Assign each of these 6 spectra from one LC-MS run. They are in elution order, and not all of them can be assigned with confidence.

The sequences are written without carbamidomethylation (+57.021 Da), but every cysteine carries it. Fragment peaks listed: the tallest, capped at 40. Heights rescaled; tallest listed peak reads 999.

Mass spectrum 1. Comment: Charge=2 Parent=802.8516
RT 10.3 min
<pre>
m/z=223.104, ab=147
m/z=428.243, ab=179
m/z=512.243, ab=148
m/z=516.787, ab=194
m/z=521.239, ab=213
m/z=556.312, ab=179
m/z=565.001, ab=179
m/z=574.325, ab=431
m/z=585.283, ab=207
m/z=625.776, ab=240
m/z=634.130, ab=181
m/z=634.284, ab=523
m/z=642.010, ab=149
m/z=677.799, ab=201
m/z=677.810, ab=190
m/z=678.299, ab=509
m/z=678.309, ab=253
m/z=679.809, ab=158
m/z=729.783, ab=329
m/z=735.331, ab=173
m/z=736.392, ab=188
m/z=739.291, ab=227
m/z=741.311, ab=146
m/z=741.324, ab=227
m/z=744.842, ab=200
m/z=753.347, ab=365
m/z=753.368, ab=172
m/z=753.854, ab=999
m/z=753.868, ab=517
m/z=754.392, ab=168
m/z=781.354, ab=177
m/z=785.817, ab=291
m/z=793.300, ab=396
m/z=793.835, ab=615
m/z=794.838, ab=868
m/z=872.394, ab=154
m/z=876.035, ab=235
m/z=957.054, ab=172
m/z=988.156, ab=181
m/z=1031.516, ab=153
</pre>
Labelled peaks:
574.325  y(5)
741.324  y(6) +S(ph)
634.284  y(11)^2+
677.799  y(12)^2+ +S
735.331  b(7)
729.783  b(13)^2+
556.312  y(5)-H2O
585.283  y(11)-H3PO4^2+
625.776  y(11)-NH3^2+
223.104  a(2)
753.854  parent-H3PO4^2+
793.835  parent-H2O^2+
Plausible peptides:
1) SYSPDGKES(ph)PSDKK [90%]
Theoretical neutral mass: 1603.6767 Da
Mass error: +7.4 ppm

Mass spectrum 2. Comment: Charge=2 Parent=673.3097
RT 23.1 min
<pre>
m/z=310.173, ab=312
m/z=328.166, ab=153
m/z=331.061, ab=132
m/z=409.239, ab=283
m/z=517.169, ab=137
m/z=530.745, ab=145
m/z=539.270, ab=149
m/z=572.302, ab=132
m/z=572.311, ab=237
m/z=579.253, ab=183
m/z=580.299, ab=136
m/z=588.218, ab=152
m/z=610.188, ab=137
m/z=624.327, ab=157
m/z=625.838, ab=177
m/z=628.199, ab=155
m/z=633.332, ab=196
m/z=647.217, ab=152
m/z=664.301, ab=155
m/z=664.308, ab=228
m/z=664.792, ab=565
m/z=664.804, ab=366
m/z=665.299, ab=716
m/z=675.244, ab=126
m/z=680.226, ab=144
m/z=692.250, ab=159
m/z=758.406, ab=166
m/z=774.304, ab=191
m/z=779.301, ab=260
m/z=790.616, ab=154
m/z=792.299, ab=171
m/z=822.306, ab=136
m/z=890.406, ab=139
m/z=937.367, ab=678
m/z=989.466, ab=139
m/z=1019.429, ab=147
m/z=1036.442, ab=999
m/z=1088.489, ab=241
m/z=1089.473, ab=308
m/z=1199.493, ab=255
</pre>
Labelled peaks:
310.173  y(2) +YK
409.239  y(3) +V
572.311  y(4) +Y
758.406  y(6) +SV
1088.489  y(8) +SY(ph)
588.218  b(4)
675.244  b(5) +S
774.304  b(6) +V
937.367  b(7) +Y
1036.442  b(8) +V
1199.493  b(9) +Y
1019.429  b(8)-NH3
624.327  parent-H3PO4^2+
664.301  parent-H2O^2+
664.792  parent-NH3^2+
517.169  internal-SY(ph)SV
665.299  parent-NH3^2+ M+1
Plausible peptides:
1) KESY(ph)SVYVYK [98%]
Theoretical neutral mass: 1344.6003 Da
Mass error: +3.4 ppm

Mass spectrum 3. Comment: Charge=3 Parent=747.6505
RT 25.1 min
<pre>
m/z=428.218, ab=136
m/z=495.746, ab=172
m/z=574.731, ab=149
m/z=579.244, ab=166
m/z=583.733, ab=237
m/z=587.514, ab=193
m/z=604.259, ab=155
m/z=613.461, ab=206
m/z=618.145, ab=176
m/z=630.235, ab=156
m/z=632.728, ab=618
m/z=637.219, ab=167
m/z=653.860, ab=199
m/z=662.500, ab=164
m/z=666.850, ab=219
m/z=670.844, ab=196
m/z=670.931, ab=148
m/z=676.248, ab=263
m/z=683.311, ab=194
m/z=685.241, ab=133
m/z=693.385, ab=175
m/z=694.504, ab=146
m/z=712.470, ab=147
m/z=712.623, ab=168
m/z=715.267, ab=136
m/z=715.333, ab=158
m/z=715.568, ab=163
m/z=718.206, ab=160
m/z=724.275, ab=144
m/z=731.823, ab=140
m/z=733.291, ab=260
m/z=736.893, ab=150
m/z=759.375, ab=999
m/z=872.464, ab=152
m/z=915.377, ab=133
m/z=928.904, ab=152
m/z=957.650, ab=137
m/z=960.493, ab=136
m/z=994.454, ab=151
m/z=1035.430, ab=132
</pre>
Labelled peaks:
759.375  y(7)
872.464  y(8) +L
685.241  b(14)^2+
428.218  y(8)-NH3^2+
632.728  b(13)-H2O^2+
676.248  b(14)-H2O^2+
Plausible peptides:
1) SSGGSEHSTEGS(ph)VSLGDGQLNR [20%]
2) S(ph)SGGSEHSTEGSVSLGDGQLNR [10%]
3) SSGGSEHSTEGSVS(ph)LGDGQLNR [5%]
4) SSGGS(ph)EHSTEGSVSLGDGQLNR [5%]
Localization is not certain.

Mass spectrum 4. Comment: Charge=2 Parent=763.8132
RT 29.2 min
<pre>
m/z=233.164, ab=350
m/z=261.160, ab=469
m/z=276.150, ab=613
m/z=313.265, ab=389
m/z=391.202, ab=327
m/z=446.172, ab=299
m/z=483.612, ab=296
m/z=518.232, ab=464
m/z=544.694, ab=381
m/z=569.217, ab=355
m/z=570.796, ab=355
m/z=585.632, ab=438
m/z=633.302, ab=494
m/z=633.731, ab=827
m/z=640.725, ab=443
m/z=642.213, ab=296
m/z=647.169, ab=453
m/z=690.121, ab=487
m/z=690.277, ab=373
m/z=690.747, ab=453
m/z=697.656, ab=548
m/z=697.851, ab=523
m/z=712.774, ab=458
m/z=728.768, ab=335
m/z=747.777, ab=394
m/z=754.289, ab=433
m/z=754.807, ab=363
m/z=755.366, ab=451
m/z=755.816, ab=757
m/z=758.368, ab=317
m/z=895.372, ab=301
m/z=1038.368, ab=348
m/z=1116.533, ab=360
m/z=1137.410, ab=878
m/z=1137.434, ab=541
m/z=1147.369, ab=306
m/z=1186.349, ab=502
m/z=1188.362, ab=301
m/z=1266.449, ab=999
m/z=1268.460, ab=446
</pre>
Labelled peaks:
276.150  y(2) +EK
633.302  y(5) +VEE
1137.410  y(8) +TY(ph)C
569.217  y(8)^2+
1266.449  y(9) +E
633.731  y(9)^2+
690.277  y(10)^2+ +L
261.160  b(2) +FL
233.164  a(2)
754.807  parent-H2O^2+
Plausible peptides:
1) FLETY(ph)CVEEEK [75%]
2) FLET(ph)YCVEEEK [20%]
Localization is not certain.

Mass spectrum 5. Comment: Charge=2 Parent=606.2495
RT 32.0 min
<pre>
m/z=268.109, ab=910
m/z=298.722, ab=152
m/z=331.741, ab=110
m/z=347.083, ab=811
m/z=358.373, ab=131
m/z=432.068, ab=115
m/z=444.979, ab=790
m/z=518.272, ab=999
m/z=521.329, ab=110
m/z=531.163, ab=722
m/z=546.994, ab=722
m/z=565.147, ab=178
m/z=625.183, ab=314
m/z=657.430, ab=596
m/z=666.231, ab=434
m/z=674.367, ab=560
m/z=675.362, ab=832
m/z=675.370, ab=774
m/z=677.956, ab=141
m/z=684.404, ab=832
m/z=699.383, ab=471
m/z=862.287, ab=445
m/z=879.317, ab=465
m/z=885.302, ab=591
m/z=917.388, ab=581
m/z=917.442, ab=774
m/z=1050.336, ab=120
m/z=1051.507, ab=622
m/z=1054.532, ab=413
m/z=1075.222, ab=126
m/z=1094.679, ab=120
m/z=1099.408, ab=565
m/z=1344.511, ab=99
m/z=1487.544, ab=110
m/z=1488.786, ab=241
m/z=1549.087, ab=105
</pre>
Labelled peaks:
518.272  y(4)
674.367  y(6) +GV
917.388  y(7) +Y(ph)
879.317  b(7)
862.287  b(7)-NH3
Plausible peptides:
1) YMY(ph)GVNAWK [98%]
Theoretical neutral mass: 1210.4882 Da
Mass error: -3.1 ppm

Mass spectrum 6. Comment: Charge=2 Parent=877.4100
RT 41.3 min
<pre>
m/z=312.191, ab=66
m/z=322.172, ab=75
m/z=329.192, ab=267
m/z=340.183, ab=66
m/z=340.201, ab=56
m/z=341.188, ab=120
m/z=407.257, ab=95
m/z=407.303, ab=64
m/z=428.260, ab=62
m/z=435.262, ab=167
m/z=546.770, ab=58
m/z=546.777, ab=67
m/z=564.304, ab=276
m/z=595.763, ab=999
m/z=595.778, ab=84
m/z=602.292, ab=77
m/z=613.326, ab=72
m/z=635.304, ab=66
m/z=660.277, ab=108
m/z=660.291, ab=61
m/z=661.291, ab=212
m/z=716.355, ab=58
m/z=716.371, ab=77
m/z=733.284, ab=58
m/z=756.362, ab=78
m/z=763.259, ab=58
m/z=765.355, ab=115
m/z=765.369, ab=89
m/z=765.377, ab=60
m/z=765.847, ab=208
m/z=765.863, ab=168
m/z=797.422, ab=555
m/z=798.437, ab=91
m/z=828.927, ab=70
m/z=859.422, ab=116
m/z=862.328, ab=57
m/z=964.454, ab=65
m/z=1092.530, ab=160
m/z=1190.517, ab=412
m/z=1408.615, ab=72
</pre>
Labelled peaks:
797.422  y(6)
1190.517  y(9) +PES(ph)
595.763  y(9)^2+
564.304  b(5)
1092.530  y(9)-H3PO4
546.770  y(9)-H3PO4^2+
859.422  b(8)-H3PO4
Plausible peptides:
1) LLSYSPES(ph)LQYM(ox)VK [60%]

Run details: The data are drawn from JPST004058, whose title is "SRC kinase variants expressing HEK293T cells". The sample derives from Homo sapiens. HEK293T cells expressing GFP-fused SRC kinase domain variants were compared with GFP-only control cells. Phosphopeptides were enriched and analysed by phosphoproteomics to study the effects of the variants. Sample details: strain: HEK293T; material: cell lysate; extract: TiO2 phosphopeptide enrichment. The proteins were cleaved with trypsin.